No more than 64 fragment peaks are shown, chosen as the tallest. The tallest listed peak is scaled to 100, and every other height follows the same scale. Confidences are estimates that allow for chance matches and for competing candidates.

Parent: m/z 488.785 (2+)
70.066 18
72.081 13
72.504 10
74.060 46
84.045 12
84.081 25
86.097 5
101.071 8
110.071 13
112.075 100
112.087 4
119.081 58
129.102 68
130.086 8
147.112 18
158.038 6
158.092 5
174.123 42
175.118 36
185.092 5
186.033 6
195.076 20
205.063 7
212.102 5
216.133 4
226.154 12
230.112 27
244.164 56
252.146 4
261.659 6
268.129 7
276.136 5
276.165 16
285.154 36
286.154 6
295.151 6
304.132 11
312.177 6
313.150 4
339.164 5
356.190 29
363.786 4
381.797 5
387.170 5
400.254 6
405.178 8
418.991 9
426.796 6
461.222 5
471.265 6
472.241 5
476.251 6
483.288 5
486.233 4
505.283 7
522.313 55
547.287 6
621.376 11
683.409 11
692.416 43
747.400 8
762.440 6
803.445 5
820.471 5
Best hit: K(fo)QAVPLHR, 85% or other, 15%
Mods: formylation on K1; Chemical formula: C43H73N15O11; Order not shown by the fragments: P5-L6
Assigned peaks: 175.118 -> y1 +R, 312.177 -> y2 +H, 522.313 -> y4 +PL, 261.659 -> y4^2, 621.376 -> y5 +V, 692.416 -> y6 +A, 820.471 -> y7 +Q, 285.154 -> b2 +K(fo)Q, 356.190 -> b3 +A, 158.092 -> y1-NH3, 295.151 -> y2-NH3, 505.283 -> y4-NH3, 803.445 -> y7-NH3, 268.129 -> b2-NH3, 339.164 -> b3-NH3, 129.102 -> a1, 70.066 -> Imm-P, 72.081 -> Imm-V, 84.045 -> Imm-Q-NH3, 86.097 -> Imm-L/I, 101.071 -> Imm-Q, 110.071 -> Imm-H, 112.087 -> Imm-R-NH3

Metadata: Taxon: Nitrospira moscoviensis. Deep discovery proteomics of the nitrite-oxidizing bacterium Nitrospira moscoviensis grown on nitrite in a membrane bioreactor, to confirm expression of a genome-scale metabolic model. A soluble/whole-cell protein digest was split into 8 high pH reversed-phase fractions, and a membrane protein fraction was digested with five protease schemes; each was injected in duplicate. Protease: trypsin. Analysis was carried out on Q Exactive.